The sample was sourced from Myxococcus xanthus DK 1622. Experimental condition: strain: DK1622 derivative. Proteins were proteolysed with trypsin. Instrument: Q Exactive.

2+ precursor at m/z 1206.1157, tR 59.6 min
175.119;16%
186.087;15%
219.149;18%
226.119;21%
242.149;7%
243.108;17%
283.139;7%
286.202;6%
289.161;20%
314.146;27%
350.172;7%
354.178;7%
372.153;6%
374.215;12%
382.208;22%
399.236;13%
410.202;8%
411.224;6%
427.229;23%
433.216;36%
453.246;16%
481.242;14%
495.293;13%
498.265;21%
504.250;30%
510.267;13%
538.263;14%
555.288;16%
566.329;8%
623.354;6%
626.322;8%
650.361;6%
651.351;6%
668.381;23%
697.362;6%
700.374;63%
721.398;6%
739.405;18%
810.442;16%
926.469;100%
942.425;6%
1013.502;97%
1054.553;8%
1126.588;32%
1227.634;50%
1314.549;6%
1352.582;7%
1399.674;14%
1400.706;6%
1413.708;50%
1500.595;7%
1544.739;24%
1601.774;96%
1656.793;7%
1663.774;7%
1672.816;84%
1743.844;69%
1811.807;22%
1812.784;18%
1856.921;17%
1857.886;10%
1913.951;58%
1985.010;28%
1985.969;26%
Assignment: AGGQLAGLAAGMWTLSPEPVAGSGGR
Certainty: almost certain, 99%
Modifications: none | Theoretical neutral mass: 2410.2063 Da | Explained intensity: 77% | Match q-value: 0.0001 | Neutral mass: 2410.217 Da | Residues the ladder does not order: A1-G3, P17-E18, P19-V20, G22-S23
Fragment annotation:
m/z 175.119: y1
m/z 289.161: y3
m/z 433.216: y5
m/z 504.250: y6
m/z 700.374: y8
m/z 926.469: y10
m/z 1013.502: y11
m/z 1126.588: y12
m/z 1227.634: y13
m/z 1413.708: y14
m/z 1544.739: y15
m/z 1601.774: y16
m/z 1672.816: y17
m/z 1743.844: y18
m/z 1856.921: y19
m/z 1913.951: y20
m/z 1985.010: y21
m/z 186.087: b3
m/z 314.146: b4
m/z 427.229: b5
m/z 498.265: b6
m/z 555.288: b7
m/z 668.381: b8
m/z 739.405: b9
m/z 810.442: b10
m/z 410.202: b5-NH3
m/z 481.242: b6-NH3
m/z 538.263: b7-NH3
m/z 650.361: b8-H2O
m/z 651.351: b8-NH3
m/z 721.398: b9-H2O
m/z 399.236: a5
m/z 242.149: int QL
m/z 243.108: int GGQ